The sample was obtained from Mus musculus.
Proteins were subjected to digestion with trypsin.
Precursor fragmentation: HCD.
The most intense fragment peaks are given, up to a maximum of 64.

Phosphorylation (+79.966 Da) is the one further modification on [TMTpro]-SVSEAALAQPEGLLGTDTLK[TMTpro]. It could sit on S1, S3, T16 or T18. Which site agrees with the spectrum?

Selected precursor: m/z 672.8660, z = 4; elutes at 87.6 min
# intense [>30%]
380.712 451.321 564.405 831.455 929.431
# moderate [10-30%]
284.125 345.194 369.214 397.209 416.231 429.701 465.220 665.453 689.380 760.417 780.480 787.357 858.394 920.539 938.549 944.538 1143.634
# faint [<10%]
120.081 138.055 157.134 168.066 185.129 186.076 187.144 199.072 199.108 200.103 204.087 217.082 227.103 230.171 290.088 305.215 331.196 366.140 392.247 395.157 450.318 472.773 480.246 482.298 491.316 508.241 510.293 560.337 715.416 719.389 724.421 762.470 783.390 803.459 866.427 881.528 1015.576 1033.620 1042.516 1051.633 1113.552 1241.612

Assigned site S3: [TMTpro]-SVS[Phospho]EAALAQPEGLLGTDTLK[TMTpro]. Compatible with b1 at 392.247 and b2 at 491.316: S3. Not compatible: S1. Placement on S3 fits b4 at 787.357, b6 at 929.431 and y6 at 938.549; placement on T16 does not. Evidence: b4 at 787.357, b6 at 929.431 and y6 at 938.549. Fits S3. Does not fit T18.

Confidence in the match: 99%
Identified fragments:
451.321	y1
831.455	b6-H3PO4
929.431	b6
564.405	y2
284.125	internal-PEG
787.357	b4
689.380	b4-H3PO4
760.417	b5-H3PO4
938.549	y6
665.453	y3
397.209	internal-PEGL
858.394	b5
920.539	y6-H2O
1143.634	b9-H3PO4
944.538	b7-H3PO4
780.480	y4
560.337	b3-H3PO4
1015.576	b8-H3PO4
227.103	internal-PE
1241.612	b9
510.293	internal-PEGLL
724.421	y11^2+
715.416	y11-H2O^2+
491.316	b2
1051.633	y7
1042.516	b7
1113.552	b8
185.129	internal-AL
1033.620	y7-H2O
305.215	whole tag
199.108	internal-PE-CO
881.528	y5
392.247	b1
199.072	internal-TD-H2O
200.103	internal-AQ
217.082	internal-TD
762.470	y4-H2O
157.134	internal-AL-CO